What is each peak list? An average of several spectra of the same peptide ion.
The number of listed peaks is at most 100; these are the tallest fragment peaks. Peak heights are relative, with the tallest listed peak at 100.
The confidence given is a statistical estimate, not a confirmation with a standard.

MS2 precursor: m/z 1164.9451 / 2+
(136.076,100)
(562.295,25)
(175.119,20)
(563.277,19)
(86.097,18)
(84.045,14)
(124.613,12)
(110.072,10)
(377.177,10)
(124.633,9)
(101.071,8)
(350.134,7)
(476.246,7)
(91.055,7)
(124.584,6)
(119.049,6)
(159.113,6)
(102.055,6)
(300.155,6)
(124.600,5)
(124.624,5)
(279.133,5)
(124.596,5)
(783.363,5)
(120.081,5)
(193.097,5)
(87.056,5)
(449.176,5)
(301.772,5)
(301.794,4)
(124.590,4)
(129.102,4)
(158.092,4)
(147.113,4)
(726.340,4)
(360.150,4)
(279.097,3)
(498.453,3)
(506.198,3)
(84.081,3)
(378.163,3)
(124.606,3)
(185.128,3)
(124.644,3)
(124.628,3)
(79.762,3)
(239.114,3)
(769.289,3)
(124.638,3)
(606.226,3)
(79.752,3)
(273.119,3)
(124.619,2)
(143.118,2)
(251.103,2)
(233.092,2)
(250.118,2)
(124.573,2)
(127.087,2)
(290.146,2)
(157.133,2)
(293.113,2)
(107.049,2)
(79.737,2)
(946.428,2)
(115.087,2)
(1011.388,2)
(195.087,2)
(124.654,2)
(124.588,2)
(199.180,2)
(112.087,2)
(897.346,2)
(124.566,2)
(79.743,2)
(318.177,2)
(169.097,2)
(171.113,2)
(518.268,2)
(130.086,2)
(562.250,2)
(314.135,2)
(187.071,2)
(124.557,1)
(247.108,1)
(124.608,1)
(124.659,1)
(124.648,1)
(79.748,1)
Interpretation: HTHDDYQNY[+79.9663]EYGYSVSDR, fairly high
Mods: phosphorylation on Y9
Calculated mass: 2327.8757 Da
Share of listed intensity explained: 52%
Protein: tRNA hydroxylation protein P (trhP, P76403)
Protein positions: 342-359
Taxon: Escherichia coli
Order taken from the database: H1-T2, H3-D5, Y9-E10
Fragment matches:
84.045,imm E-H2O
87.056,imm N
101.071,imm Q
102.055,imm E
110.072,imm H
112.087,imm R-NH3
136.076,imm Y
158.092,y1-NH3
175.119,y1
233.092,YS-H2O internal
239.114,b2
251.103,YS internal
273.119,y2-NH3
279.097,DY internal
290.146,y2
293.113,EY internal
350.134,EYG internal
360.150,y3-NH3
377.177,y3
476.246,y4
563.277,y5
606.226,b5
726.340,y6
769.289,b6
783.363,y7
897.346,b7
946.428,y8
1011.388,b8

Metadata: Biological source: Escherichia coli. Precursors were fragmented using HCD.